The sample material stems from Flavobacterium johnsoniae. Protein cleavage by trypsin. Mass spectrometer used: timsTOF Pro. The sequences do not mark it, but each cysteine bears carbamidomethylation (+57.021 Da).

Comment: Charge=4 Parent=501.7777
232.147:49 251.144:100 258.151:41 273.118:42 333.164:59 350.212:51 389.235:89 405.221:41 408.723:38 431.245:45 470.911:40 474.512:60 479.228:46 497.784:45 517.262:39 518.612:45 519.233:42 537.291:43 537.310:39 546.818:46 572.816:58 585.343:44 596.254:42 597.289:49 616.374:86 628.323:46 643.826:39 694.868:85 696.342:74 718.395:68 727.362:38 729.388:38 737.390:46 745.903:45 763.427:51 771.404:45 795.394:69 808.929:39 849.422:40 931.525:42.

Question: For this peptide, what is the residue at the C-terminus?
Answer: Lysine [K].

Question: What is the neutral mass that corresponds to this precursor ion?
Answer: It comes to 2003.082 Da, via (m/z − 1.00728) × 4.

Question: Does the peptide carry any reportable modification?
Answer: The answer is no.

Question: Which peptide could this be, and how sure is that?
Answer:
* LHVLHTDEKAPFVQIEK, 99%

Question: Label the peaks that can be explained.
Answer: 389.235 (y3) | 616.374 (y5) | 763.427 (y6) | 931.525 (y8) | 771.404 (y13²⁺) | 350.212 (b3) | 408.723 (b7²⁺) | 537.291 (b9²⁺) | 572.816 (b10²⁺) | 694.868 (b12²⁺) | 643.826 (y11-NH3²⁺) | 585.343 (internal PFVQI)

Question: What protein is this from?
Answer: Phage shock protein C, PspC (Fjoh_0196, A5FNI3), residues 404 to 420.